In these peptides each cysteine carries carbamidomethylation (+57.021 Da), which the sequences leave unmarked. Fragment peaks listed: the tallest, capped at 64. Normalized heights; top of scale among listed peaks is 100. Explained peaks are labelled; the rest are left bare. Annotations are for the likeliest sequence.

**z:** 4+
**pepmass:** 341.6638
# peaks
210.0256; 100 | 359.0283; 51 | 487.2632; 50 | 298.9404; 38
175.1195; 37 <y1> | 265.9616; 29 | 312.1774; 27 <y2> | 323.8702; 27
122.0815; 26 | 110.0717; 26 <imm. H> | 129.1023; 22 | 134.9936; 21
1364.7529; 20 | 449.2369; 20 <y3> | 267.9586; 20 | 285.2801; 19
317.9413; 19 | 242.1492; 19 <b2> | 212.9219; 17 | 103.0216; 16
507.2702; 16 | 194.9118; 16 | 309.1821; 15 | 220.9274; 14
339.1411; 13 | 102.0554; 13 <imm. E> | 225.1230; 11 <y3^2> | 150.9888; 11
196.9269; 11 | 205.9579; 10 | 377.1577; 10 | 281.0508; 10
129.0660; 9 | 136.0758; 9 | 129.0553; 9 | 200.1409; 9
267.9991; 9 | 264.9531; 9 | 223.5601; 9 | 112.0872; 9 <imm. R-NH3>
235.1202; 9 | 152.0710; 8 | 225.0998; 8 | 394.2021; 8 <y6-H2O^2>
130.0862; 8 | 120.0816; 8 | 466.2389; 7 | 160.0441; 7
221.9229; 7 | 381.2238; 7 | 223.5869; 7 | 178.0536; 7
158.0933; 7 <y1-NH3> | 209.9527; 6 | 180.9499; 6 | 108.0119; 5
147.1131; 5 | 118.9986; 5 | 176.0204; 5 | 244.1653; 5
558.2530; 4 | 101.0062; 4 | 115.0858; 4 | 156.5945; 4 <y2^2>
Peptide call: IQDDSENIHHR
Confidence: probable, 90%
Next best: none found
PTMs: none | Calculated monoisotopic mass: 1362.6276 Da | Mass error: -1.1 ppm | Share of listed intensity explained: 18% | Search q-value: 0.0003 | Source protein: Major facilitator superfamily domain-containing protein YCR023C (YCR023C, P25351) | Location: 259-269 | Neutral mass: 1362.626 Da | Residues whose order the peaks leave open: I1-Q2, D3-I8

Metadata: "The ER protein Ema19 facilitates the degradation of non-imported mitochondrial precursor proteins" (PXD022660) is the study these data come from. Organisms in this study: Chlamydomonas reinhardtii and Saccharomyces cerevisiae. Recorded for this sample: material: cell lysate; medium: full medium with 2% glucose; extract: GFP-Trap co-immunoprecipitation, on-bead tryptic digest. The sample was digested using trypsin. Measurements were performed with Q Exactive HF as the instrument. Multiply charged fragments may be listed at their singly charged m/z, since the data were charge-deconvoluted.